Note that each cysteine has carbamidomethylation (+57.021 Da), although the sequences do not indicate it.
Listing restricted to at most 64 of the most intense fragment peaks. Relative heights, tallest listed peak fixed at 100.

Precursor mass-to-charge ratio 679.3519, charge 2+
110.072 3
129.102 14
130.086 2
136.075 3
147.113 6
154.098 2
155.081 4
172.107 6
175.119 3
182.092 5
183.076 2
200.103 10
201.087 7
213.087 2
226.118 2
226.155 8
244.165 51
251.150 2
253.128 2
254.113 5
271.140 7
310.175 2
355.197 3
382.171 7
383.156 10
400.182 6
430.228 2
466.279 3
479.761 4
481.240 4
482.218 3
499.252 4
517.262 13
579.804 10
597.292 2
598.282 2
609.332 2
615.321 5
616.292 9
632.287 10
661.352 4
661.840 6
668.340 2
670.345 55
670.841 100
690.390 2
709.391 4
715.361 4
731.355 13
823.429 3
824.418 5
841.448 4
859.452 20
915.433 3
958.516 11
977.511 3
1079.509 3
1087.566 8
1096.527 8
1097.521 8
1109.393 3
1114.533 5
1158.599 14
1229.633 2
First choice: QAAEVKVDGSEPK (prob. 0.99)
Mods: none
Monoisotopic mass: 1356.6885 Da
Share of listed intensity explained: 88%
Cleavages seen: 10 of 12
Protein's organism: Homo sapiens
Precursor neutral mass: 1356.689 Da
Order not shown by the fragments: G9-E11
Assignments: y1 147.113, y2 244.165, y5 517.262, y6 632.287, y7 731.355, y8 859.452, y8++ 430.228, y9 958.516, y9++ 479.761, y10 1087.566, y11 1158.599, y11++ 579.804, y12 1229.633, y12++ 615.321, b2 200.103, b3 271.140, b4 400.182, b5 499.252, b8 841.448, b11 1114.533, y1-H2O 129.102, y1-NH3 130.086, y2-H2O 226.155, y3-H2O 355.197, b2-H2O 182.092, b2-NH3 183.076, b3-H2O 253.128, b3-NH3 254.113, b4-H2O 382.171, b4-NH3 383.156, b5-H2O 481.240, b5-NH3 482.218, b6-H2O 609.332, b7-NH3 709.391, b8-H2O 823.429, b8-NH3 824.418, b11-H2O 1096.527, b11-NH3 1097.521, b12-H2O++ 597.292, a2 172.107, precursor-H2O++ 670.345, precursor-NH3++ 670.841, int. AE 201.087

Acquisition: The sample was taken from Homo sapiens. MS2 fragmentation method: HCD.